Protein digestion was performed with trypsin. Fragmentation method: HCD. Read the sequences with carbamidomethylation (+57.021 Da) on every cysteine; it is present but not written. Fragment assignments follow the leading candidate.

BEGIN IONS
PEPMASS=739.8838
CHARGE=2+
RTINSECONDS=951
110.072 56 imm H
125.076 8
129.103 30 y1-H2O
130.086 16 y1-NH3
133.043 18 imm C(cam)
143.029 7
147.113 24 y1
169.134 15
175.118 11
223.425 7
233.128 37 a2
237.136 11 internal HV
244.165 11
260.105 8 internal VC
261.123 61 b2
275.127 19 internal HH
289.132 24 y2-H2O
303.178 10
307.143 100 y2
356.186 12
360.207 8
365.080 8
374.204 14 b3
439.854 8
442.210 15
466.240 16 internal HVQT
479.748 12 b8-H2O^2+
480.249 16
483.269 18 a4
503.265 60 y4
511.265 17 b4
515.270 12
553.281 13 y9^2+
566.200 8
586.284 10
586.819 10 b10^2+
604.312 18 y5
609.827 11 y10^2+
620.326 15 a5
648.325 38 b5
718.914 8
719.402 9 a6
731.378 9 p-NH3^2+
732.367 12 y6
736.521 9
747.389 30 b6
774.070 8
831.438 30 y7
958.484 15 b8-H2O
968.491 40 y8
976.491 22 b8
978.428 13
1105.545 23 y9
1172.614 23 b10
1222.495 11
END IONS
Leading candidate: PYIHHVQTPVCK, probability 99%
PTMs: only the fixed ones | Molecular formula: C67H103N19O17S | Monoisotopic mass: 1477.7500 Da | Share of listed intensity explained: 80% | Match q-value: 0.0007 | Precursor neutral mass: 1477.753 Da | Residues the ladder does not order: P1-Y2, P9-V10